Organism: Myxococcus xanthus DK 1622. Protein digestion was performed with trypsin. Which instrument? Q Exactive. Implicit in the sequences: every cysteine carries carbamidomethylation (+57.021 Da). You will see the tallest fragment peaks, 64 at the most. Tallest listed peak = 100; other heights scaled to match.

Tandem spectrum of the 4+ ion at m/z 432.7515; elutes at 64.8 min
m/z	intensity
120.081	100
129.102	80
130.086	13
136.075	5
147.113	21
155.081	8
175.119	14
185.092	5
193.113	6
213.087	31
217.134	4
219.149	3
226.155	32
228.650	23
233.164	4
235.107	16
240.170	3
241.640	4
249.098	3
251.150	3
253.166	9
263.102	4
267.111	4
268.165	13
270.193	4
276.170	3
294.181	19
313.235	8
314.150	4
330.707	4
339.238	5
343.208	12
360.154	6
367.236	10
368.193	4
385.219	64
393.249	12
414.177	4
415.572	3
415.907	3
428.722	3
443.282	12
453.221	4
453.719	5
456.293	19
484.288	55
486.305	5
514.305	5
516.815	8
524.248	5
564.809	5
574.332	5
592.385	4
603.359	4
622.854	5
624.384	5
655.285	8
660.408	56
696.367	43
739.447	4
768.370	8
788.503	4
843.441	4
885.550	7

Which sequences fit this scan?
LRDVPDFPKPGIVFK [confident, 99%]

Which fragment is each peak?
imm. F	120.081
y1-H2O	129.102
y1-NH3	130.086
y1	147.113
int(PG)	155.081
int(PD-CO)	185.092
b3^2	193.113
int(PD)	213.087
int(PK)	226.155
int(DF-CO)	235.107
b2-NH3	253.166
int(DF)	263.102
int(PGI)	268.165
b2	270.193
y2-H2O	276.170
y2	294.181
y6^2	330.707
int(PDF)	360.154
int(PGIV)	367.236
b3-NH3	368.193
b3	385.219
y3	393.249
y11^3	415.572
y11^3+i	415.907
y8^2	443.282
a4	456.293
b4	484.288
int(PGIVF)	514.305
y9^2	516.815
y10^2	574.332
int(PKPGIV)	592.385
y11^2	622.854
y6	660.408
b6	696.367
y7	788.503
b7	843.441
y8	885.550

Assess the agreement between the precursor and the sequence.
The calculated m/z is 432.7515, so the error is -0.1 ppm.

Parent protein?
Adenine phosphoribosyltransferase (apt, Q1D1H1), residues 21 to 35.